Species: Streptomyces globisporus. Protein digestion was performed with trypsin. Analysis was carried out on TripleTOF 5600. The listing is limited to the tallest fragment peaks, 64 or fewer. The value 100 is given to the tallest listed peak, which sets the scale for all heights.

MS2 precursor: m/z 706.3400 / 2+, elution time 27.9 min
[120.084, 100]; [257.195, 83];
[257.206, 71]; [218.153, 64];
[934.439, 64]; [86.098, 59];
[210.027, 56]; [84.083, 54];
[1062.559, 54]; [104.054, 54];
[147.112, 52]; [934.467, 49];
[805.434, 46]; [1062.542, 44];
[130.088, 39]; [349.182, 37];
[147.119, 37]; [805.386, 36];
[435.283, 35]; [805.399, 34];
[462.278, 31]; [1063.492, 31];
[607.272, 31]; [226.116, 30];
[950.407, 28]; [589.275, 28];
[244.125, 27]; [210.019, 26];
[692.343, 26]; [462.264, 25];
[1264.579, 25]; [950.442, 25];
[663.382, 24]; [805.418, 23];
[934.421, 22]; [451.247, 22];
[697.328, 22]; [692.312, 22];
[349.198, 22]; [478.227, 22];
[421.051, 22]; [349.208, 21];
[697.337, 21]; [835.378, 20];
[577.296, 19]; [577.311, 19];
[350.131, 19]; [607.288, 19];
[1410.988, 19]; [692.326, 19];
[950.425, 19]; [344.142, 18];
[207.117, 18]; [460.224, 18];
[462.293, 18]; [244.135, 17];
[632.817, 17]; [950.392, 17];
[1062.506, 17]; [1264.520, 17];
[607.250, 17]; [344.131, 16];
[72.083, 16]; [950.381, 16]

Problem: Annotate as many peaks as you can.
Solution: 147.112 -> y1, 218.153 -> y2, 462.278 -> y4, 577.296 -> y5, 692.326 -> y6, 805.418 -> y7, 934.467 -> y8, 1062.542 -> y9, 632.817 -> y11 2+, 350.131 -> b3, 478.227 -> b4, 607.272 -> b5, 835.378 -> b7, 950.407 -> b8, 1063.492 -> b9, 130.088 -> y1-NH3, 460.224 -> b4-H2O, 697.337 -> prec-H2O 2+, 344.142 -> int(IDD), 86.098 -> L/I immonium, 104.054 -> M immonium

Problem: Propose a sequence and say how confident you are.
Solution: FSDKEIDDLMAK (0.99)